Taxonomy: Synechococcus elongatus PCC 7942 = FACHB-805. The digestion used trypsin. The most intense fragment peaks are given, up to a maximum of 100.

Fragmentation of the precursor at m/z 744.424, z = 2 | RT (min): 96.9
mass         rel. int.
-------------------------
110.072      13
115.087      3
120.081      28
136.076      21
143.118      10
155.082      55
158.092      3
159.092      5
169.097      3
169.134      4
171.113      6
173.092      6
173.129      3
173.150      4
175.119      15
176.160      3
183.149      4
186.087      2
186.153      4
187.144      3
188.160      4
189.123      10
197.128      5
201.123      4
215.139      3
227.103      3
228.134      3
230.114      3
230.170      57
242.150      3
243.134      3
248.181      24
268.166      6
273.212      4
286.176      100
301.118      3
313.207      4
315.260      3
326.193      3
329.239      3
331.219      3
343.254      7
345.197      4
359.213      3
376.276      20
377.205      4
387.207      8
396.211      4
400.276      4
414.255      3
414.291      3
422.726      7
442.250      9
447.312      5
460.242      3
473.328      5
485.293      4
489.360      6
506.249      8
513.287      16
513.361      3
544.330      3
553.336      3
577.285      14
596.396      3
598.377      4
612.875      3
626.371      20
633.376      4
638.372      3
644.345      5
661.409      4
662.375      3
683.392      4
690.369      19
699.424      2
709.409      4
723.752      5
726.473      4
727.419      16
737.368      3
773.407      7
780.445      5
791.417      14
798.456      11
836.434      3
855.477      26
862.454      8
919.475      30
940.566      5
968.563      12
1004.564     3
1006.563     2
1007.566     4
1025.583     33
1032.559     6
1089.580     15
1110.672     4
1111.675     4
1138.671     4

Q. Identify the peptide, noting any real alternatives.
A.
1. (+229.16)-M(+15.99)EALTAGLGIPGL, 99%

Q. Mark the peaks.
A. y2 189.12 | y3 286.18 | b1 377.21 | b2 506.25 | b3 577.29 | b4 690.37 | b5 791.42 | b6 862.45 | b7 919.48 | b8 1032.56 | b9 1089.58 | y2-H2O 171.11 | y3-H2O 268.17 | b2-CH4SO 442.25 | b3-CH4SO 513.29 | b4-CH4SO 626.37 | b5-CH4SO 727.42 | b5-H2O 773.41 | b6-CH4SO 798.46 | b7-CH4SO 855.48 | b8-CH4SO 968.56 | b9-CH4SO 1025.58 | b10-CH4SO 1138.67 | a4 662.38 | a8 1004.56 | int GLG 228.13 | int TAG 230.11 | int AGL 242.15 | whole tag 230.17

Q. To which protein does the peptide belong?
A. Nucleoid-associated protein Synpcc7942_0464 (Synpcc7942_0464, Q8GMT0), residues 101 to 113.

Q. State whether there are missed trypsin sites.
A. Zero.